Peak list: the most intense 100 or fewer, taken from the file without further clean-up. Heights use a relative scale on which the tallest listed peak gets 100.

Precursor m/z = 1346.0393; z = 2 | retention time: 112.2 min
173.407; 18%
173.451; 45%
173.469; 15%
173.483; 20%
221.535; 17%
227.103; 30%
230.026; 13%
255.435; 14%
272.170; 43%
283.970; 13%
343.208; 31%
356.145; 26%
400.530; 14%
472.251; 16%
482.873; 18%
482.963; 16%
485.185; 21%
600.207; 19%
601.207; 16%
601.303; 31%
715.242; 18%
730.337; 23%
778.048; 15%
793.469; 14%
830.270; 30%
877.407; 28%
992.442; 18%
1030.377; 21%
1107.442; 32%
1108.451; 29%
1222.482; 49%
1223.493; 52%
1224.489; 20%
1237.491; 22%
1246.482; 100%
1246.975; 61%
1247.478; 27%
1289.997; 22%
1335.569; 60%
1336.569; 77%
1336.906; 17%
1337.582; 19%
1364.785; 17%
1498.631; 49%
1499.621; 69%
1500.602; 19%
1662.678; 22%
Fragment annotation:
272.170: y(2)
343.208: y(3)
472.251: y(4)
601.303: y(5)
730.337: y(6)
877.407: y(7)
992.442: y(8)
1107.442: y(9)
1222.482: y(10)
1335.569: y(11)
1498.631: y(12)
1030.377: b(9)
1237.491: y(20)-NH3++
356.145: int PEE
485.185: int PEEE
715.242: int PEEEDD
1108.451: y(9) iso1
1223.493: y(10) iso1
1224.489: y(10) iso2
1336.569: y(11) iso1
1337.582: y(11) iso2
Rank 1: LSPEEEDDDYYLDDDFEEEAPR, 0.99
Modified residues: none | Bond coverage: 12 of 21 | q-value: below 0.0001 | From protein: Cell division protein SepF (sepF, A0A3E2VI42) | Organism: Enterocloster citroniae | Neutral mass: 2690.064 Da | Order taken from the database: L1-D9, P21-R22

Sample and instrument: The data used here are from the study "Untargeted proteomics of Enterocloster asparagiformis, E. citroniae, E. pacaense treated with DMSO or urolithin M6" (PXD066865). The digesting enzyme was trypsin. Instrument = Orbitrap Fusion.